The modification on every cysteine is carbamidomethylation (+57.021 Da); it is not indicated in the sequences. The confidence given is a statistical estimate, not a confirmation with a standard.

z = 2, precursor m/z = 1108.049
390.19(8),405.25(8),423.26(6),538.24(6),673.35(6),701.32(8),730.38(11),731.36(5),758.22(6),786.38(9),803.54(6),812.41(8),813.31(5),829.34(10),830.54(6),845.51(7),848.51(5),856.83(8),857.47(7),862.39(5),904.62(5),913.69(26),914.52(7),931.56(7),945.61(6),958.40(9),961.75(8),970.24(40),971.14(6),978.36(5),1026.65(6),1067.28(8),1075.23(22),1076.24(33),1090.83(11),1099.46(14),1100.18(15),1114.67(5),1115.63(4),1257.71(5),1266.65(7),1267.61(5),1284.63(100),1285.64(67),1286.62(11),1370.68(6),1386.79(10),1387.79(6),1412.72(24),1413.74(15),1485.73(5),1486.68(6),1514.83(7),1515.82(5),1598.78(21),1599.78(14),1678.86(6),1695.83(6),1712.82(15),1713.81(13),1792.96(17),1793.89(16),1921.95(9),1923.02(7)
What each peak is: 423.26 [y3+ +EFK], 538.24 [y4+ +D], 701.32 [y5+ +Y], 829.34 [y6+ +Q], 958.40 [y7+ +E], 1284.63 [y10+ +PTQ], 1412.72 [y11+ +K], 1598.78 [y13+ +GE], 1712.82 [y14+ +N], 970.24 [y16++ +LL], 390.19 [b3+ +YIL], 803.54 [b7+], 931.56 [b8+ +K], 1257.71 [b11+ +PTQ], 1386.79 [b12+ +E], 1514.83 [b13+ +Q], 1792.96 [b15+ +YD], 1921.95 [b16+ +E], 405.25 [y3-H2O+], 812.41 [y6-NH3+], 1266.65 [y10-H2O+], 1695.83 [y14-NH3+], 904.62 [y15-H2O++], 786.38 [b7-NH3+], 913.69 [y15++ or b8-H2O+], 813.31 [y6-NH3+ M+1], 830.54 [y6+ M+1], 1285.64 [y10+ M+1], 1387.79 [b12+ M+1], 1413.74 [y11+ M+1], 1515.82 [b13+ M+1], 1599.78 [y13+ M+1], 1713.81 [y14+ M+1], 1793.89 [b15+ M+1], 1923.02 [b16+ M+1]
Top candidate: YILLNGEKPTQEQYDEFK
Match confidence: almost certain
Close rivals: n/a
Formula: C101H151N23O33 | Calculated monoisotopic mass: 2214.0845 Da | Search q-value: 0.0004 | Protein: Citrate synthase (gltA, P0ABH7) | Position in protein: 88-105 | Protein's organism: Escherichia coli | Specificity: one end was not made by the enzyme

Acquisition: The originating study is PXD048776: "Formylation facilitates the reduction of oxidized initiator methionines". Species: Escherichia coli. Sample conditions: method: C18 nanoLC, Orbitrap Fusion Lumos, positive mode, DDA CID. Enzymatic digestion was performed using trypsin. MS/MS fragmentation: CID. Fragments were measured at unit resolution, so match them within 0.5 m/z.